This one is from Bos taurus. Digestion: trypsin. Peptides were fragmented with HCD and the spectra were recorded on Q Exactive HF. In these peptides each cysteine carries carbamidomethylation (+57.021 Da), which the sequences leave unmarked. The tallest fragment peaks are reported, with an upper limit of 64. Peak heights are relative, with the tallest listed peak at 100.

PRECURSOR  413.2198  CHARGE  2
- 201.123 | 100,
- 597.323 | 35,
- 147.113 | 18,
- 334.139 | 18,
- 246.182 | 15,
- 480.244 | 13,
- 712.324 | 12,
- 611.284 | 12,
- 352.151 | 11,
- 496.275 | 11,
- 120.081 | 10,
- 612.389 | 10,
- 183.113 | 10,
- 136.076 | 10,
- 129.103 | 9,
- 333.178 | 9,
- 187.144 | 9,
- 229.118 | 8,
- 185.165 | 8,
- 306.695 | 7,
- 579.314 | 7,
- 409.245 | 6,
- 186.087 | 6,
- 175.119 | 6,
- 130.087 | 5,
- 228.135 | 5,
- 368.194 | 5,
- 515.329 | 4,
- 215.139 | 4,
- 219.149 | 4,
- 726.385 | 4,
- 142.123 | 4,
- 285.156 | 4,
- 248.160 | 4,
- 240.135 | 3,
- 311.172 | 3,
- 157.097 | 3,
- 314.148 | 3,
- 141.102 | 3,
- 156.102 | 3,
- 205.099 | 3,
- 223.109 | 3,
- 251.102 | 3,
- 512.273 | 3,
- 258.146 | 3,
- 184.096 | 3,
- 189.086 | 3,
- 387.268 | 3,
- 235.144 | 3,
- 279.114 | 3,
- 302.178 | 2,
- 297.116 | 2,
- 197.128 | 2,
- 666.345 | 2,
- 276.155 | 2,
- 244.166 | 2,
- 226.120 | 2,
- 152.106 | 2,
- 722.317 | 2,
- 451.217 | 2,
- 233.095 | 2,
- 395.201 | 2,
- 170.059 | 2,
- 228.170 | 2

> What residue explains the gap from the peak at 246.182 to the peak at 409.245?
Between the peaks lies a gap of 163.063, matching tyrosine (Y), for which the residue mass is 163.063.

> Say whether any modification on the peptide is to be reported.
No, there is none to report.

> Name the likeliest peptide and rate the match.
DLTSYVK
Conf.: 0.98

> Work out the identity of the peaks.
129.103 → y1-H2O
130.087 → y1-NH3
136.076 → Imm-Y
147.113 → y1
187.144 → internal LT-CO
189.086 → internal TS
197.128 → internal LT-H2O
201.123 → a2
215.139 → internal LT
223.109 → internal SY-CO
228.170 → y2-H2O
229.118 → b2
246.182 → y2
251.102 → internal SY
334.139 → internal TSY-H2O
352.151 → internal TSY
409.245 → y3
451.217 → internal TSYV
496.275 → y4
579.314 → y5-H2O
597.323 → y5

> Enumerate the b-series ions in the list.
b2.